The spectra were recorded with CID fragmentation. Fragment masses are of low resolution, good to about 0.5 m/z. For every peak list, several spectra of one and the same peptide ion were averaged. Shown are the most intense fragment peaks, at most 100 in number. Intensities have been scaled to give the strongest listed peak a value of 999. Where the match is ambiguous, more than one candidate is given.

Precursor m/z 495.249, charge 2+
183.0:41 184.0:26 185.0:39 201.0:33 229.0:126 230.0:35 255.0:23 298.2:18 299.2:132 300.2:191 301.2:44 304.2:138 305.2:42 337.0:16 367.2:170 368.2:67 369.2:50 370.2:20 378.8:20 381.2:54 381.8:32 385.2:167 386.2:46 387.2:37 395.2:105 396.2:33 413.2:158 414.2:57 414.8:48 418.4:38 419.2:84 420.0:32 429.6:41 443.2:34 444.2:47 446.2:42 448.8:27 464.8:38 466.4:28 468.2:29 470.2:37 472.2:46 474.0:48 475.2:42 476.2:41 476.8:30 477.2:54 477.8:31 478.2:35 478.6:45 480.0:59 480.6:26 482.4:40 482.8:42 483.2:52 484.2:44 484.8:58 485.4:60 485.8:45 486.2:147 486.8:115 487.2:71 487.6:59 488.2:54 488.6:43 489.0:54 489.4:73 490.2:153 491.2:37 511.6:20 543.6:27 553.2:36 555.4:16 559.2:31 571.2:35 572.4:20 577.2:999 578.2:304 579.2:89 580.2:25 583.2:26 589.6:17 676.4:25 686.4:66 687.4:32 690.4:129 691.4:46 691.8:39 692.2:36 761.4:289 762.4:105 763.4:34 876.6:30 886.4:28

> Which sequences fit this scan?
LDAISADER (prob. 99%)

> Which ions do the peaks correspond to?
229.0 b2 | 300.2 b3 | 304.2 y2 | 395.2 b4-H2O | 396.2 b4-H2O+i | 413.2 b4 | 414.2 b4+i | 419.2 y3 | 486.2 p-H2O²⁺ | 490.2 y4 | 491.2 y4+i | 577.2 y5 | 578.2 y5+i | 686.4 b7 | 687.4 b7+i | 690.4 y6 | 691.4 y6+i | 761.4 y7 | 762.4 y7+i

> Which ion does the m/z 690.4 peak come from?
The signal at m/z 690.4 corresponds to y6, namely the last 6 residues (ISADER), charge 1+.